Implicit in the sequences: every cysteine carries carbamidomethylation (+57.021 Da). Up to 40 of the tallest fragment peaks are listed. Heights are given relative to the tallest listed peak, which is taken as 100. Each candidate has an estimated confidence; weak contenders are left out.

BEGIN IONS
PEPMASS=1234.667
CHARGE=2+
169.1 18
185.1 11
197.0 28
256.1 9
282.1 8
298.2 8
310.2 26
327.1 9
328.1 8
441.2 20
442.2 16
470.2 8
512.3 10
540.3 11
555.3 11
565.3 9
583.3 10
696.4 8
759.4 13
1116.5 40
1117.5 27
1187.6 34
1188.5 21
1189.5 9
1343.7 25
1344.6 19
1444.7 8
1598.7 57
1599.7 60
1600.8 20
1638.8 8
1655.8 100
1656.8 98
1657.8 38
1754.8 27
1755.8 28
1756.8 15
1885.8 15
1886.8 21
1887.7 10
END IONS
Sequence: ATTPVIMVGPGTGVAPFIGFIQER[Label:13C(6)15N(4)], probability 0.99
Mods: a heavy SILAC label on R24
Molecular formula: C107[13C]6H180N24[15N]4O31S
Monoisotopic mass: 2467.3173 Da
Cleavages seen: 12 of 23
Protein match: NADPH--cytochrome P450 reductase (POR, P16435)
Position in protein: 524-547
Organism: Homo sapiens
Neutral mass: 2467.319 Da
Stretches of unproven order: A1-V5, P10-G11, G13-V14, P16-I18, G19-F20, I21-E23
Annotated peaks: 185.1 [y1 +R[Label:13C(6)15N(4)]], 555.3 [y4 +IQE], 759.4 [y6 +GF], 1116.5 [y9 +PFI], 1187.6 [y10 +A], 1343.7 [y12 +GV], 1444.7 [y13 +T], 1598.7 [y15 +PG], 1655.8 [y16 +G], 1754.8 [y17 +V], 1885.8 [y18 +M], 470.2 [b5], 583.3 [b6 +I], 1638.8 [y16-NH3], 256.1 [b3-H2O], 565.3 [b6-H2O], 696.4 [b7-H2O], 1117.5 [y9+i], 1188.5 [y10+i], 1344.6 [y12+i], 1599.7 [y15+i], 1656.8 [y16+i], 1755.8 [y17+i], 1886.8 [y18+i]

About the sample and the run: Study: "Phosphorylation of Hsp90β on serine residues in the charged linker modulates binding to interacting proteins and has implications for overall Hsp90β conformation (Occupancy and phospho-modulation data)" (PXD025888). The biological source of the sample is Homo sapiens. Spectrometer: Orbitrap Fusion. Fragment masses are of low resolution, good to about 0.5 m/z.